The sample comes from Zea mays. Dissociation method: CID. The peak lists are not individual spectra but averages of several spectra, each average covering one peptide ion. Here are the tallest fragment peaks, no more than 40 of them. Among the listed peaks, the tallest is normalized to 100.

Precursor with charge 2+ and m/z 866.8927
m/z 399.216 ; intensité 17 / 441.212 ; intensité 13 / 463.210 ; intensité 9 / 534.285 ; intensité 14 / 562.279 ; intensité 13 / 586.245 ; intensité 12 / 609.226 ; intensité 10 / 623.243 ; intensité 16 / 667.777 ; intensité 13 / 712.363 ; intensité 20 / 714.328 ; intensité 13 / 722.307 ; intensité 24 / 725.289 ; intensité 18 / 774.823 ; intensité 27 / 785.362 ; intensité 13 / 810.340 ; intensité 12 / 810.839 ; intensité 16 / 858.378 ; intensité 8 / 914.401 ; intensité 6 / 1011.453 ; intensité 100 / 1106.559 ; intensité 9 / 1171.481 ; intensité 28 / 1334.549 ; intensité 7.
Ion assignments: 441.212 is y3 +HER, 714.328 is y5 +C[Carbamidomethyl]L, 785.362 is y6 +A, 914.401 is y7 +E, 1011.453 is y8 +P, 1171.481 is y9 +C[Carbamidomethyl], 586.245 is y9++, 1334.549 is y10 +Y, 667.777 is y10++, 725.289 is y11++ +D, 774.823 is y12++ +V, 810.340 is y13++ +A, 399.216 is b4, 562.279 is b5 +Y, 722.307 is b6 +C[Carbamidomethyl], 534.285 is a5, 810.839 is y13++ isotope
Candidate peptides:
  IAVDYC[Carbamidomethyl]PEAC[Carbamidomethyl]LHER | 99%
PTMs: carbamidomethylation on C6 and carbamidomethylation on C10
Formula: C73H113N21O24S2
Calculated mass: 1731.7709 Da
Matched intensity: 83%
Bond coverage: 10 of 13
Order taken from the database: C10-L11, H12-R14